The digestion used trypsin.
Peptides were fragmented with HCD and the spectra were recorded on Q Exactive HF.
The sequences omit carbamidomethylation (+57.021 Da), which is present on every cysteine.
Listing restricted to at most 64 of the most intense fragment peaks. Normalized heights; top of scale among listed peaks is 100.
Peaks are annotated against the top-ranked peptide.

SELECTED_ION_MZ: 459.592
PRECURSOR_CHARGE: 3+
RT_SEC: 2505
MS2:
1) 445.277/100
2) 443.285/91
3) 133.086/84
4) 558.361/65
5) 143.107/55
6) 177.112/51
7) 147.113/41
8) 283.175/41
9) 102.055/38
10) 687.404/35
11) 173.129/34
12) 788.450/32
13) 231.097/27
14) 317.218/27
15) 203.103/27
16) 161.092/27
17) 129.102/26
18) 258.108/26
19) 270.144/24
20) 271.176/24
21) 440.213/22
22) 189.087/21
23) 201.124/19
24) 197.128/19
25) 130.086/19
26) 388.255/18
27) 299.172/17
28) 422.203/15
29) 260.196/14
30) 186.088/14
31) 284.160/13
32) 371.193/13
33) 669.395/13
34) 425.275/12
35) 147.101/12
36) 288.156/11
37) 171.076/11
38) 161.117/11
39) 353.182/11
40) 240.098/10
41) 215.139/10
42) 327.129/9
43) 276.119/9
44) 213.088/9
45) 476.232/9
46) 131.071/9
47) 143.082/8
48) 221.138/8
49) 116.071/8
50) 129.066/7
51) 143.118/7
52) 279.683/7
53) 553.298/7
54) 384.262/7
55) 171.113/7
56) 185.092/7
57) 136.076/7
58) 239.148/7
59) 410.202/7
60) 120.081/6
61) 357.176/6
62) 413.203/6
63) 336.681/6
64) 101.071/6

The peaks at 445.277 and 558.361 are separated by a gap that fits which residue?
The gap is 113.084, which matches leucine or isoleucine (L/I), residue mass 113.084.

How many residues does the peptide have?
14 residues in total.

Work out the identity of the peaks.
- y1 +K, 147.113
- y2 +L, 260.196
- y3 +G, 317.218
- y4 +A, 388.255
- y5 +G, 445.277
- y6 +I, 558.361
- y6(2+), 279.683
- y7 +E, 687.404
- y8 +T, 788.450
- b2 +TS, 189.087
- b3 +S, 276.119
- b5 +LS, 476.232
- y1-H2O, 129.102
- y1-NH3, 130.086
- y7-H2O, 669.395
- b2-H2O, 171.076
- b3-H2O, 258.108
- b4-H2O, 371.193
- a2, 161.092
- int(GAG), 186.088
- int(SSL-H2O), 270.144
- int(SSL), 288.156
- int(IGAG), 299.172
- immonium E, 102.055

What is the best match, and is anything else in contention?
TSSLSITEIGAGLK
How sure: confident, 99%

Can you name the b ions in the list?
b2, b3 and b5.

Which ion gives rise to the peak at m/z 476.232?
m/z 476.232 represents b5, namely the first 5 residues (TSSLS), charge 1+.